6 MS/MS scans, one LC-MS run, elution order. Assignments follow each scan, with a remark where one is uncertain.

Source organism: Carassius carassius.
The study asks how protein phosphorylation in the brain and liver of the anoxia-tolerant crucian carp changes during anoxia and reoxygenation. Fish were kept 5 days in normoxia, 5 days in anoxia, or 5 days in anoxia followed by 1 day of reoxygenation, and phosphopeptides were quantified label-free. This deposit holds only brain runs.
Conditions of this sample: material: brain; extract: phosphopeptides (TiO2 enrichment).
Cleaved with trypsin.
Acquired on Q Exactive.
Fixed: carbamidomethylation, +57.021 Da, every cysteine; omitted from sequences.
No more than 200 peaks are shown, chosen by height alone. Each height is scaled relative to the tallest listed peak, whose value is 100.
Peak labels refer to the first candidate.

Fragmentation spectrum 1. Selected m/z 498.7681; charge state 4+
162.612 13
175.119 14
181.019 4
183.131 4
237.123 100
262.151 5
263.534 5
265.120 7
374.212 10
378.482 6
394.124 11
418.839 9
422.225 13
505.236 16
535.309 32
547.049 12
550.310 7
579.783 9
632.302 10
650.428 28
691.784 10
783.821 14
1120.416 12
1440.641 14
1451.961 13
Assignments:
175.119 y1
422.225 b4
505.236 y4
535.309 b5
550.310 b10++
579.783 y9++
First choice: RHAGLVVTHQQFITNDR [90%]
Molecular formula: C86H138N30O25; Neutral mass: 1991.043 Da

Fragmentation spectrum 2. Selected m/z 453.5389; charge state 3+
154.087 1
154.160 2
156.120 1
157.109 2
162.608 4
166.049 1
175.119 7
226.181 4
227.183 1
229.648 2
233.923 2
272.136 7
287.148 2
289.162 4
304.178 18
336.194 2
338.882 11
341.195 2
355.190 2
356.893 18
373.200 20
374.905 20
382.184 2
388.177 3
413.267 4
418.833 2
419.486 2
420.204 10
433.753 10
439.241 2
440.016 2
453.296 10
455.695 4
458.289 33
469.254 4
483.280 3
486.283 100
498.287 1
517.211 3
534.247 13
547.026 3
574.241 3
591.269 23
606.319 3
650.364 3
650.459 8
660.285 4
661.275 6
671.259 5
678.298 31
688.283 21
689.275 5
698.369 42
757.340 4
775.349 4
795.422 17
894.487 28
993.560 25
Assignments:
157.109 y1-H2O
175.119 y1
272.136 y2-NH3
287.148 b2-NH3
289.162 y2
304.178 b2
373.200 b3-H3PO4
388.177 y7++
420.204 y3
486.283 b4-H3PO4
534.247 y4
574.241 y5-NH3
591.269 y5
660.285 y6-H2O
661.275 y6-NH3
678.298 y6
757.340 y7-H2O
775.349 y7
First choice: RFS(+79.97)LPSGNMNR [99%]
Molecular formula: C53H88N19O19PS; Neutral mass: 1357.595 Da

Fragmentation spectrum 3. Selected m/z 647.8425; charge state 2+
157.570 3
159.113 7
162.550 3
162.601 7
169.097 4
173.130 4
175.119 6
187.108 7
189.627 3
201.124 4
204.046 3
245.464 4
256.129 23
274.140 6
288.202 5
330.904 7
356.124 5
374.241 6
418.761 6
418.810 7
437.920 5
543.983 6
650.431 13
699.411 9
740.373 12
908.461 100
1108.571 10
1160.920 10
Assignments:
159.113 a2
169.097 b2-H2O
173.130 int(SI-CO)
175.119 y1
187.108 b2
201.124 int(SI)
256.129 b3-H2O
274.140 b3
740.373 y6
908.461 y8
1108.571 y10
First choice: SVSIPAPAYYAR [90%]
Molecular formula: C60H91N15O17; Neutral mass: 1293.670 Da

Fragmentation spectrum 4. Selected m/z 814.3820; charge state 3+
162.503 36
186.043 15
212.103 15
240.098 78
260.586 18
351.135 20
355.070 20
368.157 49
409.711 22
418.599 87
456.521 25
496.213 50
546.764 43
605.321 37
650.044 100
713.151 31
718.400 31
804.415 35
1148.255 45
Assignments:
212.103 a2
240.098 b2
351.135 b3-NH3
368.157 b3
496.213 b4
605.321 y5
718.400 y6
First choice: (-17.03)-QQQQQLS(+79.97)PGHQESAIISELEK [55%] or (-17.03)-QQQQQLSPGHQES(+79.97)AIISELEK [30%]
These differ only in where the modification sits.
Protein: Cytoplasmic polyadenylation element-binding protein 4-like isoform X1 (LOC113063880, A0A6P6LZY4); Neutral mass: 2440.124 Da

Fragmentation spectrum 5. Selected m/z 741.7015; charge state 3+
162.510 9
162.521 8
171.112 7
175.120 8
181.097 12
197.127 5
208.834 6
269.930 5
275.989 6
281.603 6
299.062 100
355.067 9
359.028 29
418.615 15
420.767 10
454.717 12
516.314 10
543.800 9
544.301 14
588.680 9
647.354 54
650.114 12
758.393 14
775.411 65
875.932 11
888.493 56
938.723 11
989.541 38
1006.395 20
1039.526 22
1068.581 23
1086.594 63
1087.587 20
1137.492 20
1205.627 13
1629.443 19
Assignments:
175.120 y1
516.314 y4
543.800 y9++
647.354 y5
775.411 y6
888.493 y7
989.541 y8
1006.395 b9-H2O
1039.526 b10-H3PO4
1068.581 y9-H2O
1086.594 y9
1137.492 b10
First choice: SGS(+79.97)PTHYTLLPTLQMEVLR [60%] or SGSPT(+79.97)HYTLLPTLQMEVLR [15%] or S(+79.97)GSPTHYTLLPTLQMEVLR [10%]
These differ only in where the modification sits.
Protein: Connector enhancer of kinase suppressor of ras 2-like isoform X1 (LOC113066182, A0A6P6MCM9); Neutral mass: 2222.083 Da

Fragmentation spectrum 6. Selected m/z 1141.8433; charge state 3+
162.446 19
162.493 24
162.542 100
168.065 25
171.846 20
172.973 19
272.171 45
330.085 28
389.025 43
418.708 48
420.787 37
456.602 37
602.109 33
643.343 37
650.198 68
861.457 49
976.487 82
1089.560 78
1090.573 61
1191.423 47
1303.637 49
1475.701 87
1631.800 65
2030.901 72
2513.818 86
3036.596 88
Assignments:
272.171 y2
643.343 y6
861.457 y8
976.487 y9
1089.560 y10
1303.637 y12
1475.701 y14
1631.800 y16
First choice: STSAGSTPTHT(+79.97)PQDCLAGVGDDVLDAFSQGVPR [15%] or S(+79.97)TSAGSTPTHTPQDCLAGVGDDVLDAFSQGVPR [10%] or STSAGST(+79.97)PTHTPQDCLAGVGDDVLDAFSQGVPR [10%] or STS(+79.97)AGSTPTHTPQDCLAGVGDDVLDAFSQGVPR [5%]
These differ only in where the modification sits.
Neutral mass: 3422.508 Da